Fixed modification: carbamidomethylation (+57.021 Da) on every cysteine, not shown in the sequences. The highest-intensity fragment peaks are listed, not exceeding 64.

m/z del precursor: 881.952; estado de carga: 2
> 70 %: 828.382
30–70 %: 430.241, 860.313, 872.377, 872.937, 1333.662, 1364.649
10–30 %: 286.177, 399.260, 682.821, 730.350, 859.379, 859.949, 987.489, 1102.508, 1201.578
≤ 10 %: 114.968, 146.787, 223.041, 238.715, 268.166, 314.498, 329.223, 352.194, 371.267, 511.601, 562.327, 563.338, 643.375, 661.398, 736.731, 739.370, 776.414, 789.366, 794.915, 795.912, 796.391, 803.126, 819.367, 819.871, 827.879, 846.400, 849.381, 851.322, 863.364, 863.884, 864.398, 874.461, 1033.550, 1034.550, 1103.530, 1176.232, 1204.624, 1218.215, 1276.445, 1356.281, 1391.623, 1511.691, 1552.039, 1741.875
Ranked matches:
- ATLIYVDKENGEPGTR (99%)
Modified residues: none; Elemental formula: C76H123N21O27; Calculated mass: 1761.8897 Da; Intensity explained: 54%; Backbone bonds with an ion: 10 of 15; Neutral mass: 1761.889 Da; Residues whose order the peaks leave open: A1-T2, N10-G11, P13-R16
Peak labels: 268.166 [b3-18]; 286.177 [b3]; 371.267 [a4]; 399.260 [b4]; 430.241 [y4]; 562.327 [b5]; 643.375 [b6-18]; 661.398 [b6]; 682.821 [y12^2+]; 730.350 [y7]; 739.370 [y13^2+]; 776.414 [b7]; 795.912 [y14^2+]; 859.379 [y8]; 872.937 [parent-18^2+]; 987.489 [y9]; 1033.550 [b9]; 1034.550 [b9 isotope]; 1102.508 [y10]; 1201.578 [y11]; 1204.624 [b11]; 1333.662 [b12]; 1364.649 [y12]

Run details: Recorded for this sample: run type: standard. Fragmentation used: HCD. No biological sample was used; the peptides were synthesised.